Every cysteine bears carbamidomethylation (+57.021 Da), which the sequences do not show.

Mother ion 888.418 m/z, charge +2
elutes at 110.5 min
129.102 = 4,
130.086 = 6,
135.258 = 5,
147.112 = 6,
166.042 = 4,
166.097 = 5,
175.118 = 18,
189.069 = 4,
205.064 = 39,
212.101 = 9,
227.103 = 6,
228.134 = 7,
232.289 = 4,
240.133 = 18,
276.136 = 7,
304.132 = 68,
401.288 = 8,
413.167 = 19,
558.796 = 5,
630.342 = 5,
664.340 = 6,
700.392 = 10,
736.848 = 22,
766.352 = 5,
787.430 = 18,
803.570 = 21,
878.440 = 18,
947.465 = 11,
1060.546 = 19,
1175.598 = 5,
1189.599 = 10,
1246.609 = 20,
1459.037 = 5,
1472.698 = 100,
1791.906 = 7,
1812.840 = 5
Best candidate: M(+15.99)GVPEADLCSPSDLLR (firm)
Calculated mass: 1774.8230 Da
Matched intensity: 72%
Backbone bonds with an ion: 9 of 15
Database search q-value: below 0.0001
From protein: Leucine-rich repeat and calponin homology domain-containing protein 4 (Lrch4, Q921G6)
Species: Mus musculus
Assigned peaks:
129.102 = 4 (?),
130.086 = 6 (?),
135.258 = 5 (?),
147.112 = 6 (?),
166.042 = 4 (?),
166.097 = 5 (?),
175.118 = 18 (y1),
189.069 = 4 (?),
205.064 = 39 (b2),
212.101 = 9 (?),
227.103 = 6 (int PE),
228.134 = 7 (?),
232.289 = 4 (?),
240.133 = 18 (b3-CH4SO),
276.136 = 7 (a3),
304.132 = 68 (b3),
401.288 = 8 (y3),
413.167 = 19 (int PEAD),
558.796 = 5 (?),
630.342 = 5 (?),
664.340 = 6 (?),
700.392 = 10 (y6),
736.848 = 22 (y13++),
766.352 = 5 (?),
787.430 = 18 (y7),
803.570 = 21 (?),
878.440 = 18 (?),
947.465 = 11 (y8),
1060.546 = 19 (y9),
1175.598 = 5 (?),
1189.599 = 10 (?),
1246.609 = 20 (y11),
1459.037 = 5 (?),
1472.698 = 100 (y13),
1791.906 = 7 (?),
1812.840 = 5 (?)

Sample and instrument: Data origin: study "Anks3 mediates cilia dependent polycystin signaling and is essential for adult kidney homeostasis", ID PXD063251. Sample origin: Mus musculus. The sample: strain: Pkd1 flox/flox; Pax8rtTA; TetOCre; material: primary kidney cell culture; extract: anti-Anks3 immunoprecipitate, 75 kDa gel band. Peptides were generated by digestion with trypsin. Instrument: Q Exactive Plus.